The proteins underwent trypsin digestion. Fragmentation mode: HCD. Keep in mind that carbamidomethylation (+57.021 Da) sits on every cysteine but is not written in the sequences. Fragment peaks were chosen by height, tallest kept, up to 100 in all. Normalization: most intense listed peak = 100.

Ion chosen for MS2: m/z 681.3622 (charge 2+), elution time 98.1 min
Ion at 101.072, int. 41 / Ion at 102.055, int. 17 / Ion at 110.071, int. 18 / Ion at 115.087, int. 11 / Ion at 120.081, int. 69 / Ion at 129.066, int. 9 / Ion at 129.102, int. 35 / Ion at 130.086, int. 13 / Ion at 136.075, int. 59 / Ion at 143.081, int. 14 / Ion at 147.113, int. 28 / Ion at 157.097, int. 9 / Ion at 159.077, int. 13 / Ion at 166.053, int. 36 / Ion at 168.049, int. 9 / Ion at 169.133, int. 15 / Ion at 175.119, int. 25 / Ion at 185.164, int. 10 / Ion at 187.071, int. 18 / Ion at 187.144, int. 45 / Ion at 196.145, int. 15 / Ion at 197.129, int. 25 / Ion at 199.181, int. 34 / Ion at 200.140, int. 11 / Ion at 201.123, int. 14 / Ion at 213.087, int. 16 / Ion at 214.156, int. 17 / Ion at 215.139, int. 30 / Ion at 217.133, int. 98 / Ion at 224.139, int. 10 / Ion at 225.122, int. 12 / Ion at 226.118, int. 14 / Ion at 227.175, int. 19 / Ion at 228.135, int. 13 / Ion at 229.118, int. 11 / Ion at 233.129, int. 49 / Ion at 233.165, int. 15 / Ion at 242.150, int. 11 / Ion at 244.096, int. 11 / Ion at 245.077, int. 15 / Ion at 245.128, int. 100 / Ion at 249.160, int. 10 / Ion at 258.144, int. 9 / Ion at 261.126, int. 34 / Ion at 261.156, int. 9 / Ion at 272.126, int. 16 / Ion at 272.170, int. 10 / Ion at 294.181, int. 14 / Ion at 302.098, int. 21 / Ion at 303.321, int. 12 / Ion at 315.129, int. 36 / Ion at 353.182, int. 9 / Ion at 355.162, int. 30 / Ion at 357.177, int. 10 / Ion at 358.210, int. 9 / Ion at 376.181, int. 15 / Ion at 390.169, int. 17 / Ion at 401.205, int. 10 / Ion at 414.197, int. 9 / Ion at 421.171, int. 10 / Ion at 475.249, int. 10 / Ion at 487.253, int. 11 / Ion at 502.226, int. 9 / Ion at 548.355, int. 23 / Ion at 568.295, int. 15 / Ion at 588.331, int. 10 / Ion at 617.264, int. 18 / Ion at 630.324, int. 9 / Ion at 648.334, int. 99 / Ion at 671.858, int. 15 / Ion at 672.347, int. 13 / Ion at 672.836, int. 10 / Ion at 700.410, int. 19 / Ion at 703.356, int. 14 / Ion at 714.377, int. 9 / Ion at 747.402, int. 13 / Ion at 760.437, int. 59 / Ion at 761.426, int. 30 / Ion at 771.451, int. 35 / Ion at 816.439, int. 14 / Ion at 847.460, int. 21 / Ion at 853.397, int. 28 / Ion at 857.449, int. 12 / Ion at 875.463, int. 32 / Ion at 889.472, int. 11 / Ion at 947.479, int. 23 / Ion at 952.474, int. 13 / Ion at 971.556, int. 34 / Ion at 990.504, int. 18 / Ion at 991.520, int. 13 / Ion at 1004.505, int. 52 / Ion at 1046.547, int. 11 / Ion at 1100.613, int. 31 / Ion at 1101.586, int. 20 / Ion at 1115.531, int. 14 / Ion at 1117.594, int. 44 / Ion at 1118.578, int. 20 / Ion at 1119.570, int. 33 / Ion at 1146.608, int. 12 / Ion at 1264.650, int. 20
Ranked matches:
1. PFIENLPQEFK (prob. 99%)
Mods: none | Molecular formula: C65H96N14O18 | Calculated monoisotopic mass: 1360.7027 Da | Precursor error: +5.2 ppm | Backbone bonds with an ion: 8 of 10 | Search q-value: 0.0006 | Neutral mass: 1360.710 Da | Order not fixed by the main ion series: P7-E9
Identified fragments:
b2	245.128
y5	648.334
a2	217.133
F immonium	120.081
y8	1004.505
y9	1117.594
Q immonium	101.072
y1-H2O	129.102
y7	875.463
y6	761.426
int(PQE)	355.162
y1	147.113
y10	1264.650
E immonium	102.055
y2	294.181
precursor-H2O++	672.347
y1-NH3	130.086
y7-H2O	857.449
b4	487.253
precursor-NH3++	672.836
int(IEN)	357.177
y5-H2O	630.324
b3	358.210
b6	714.377
int(PQEF)	502.226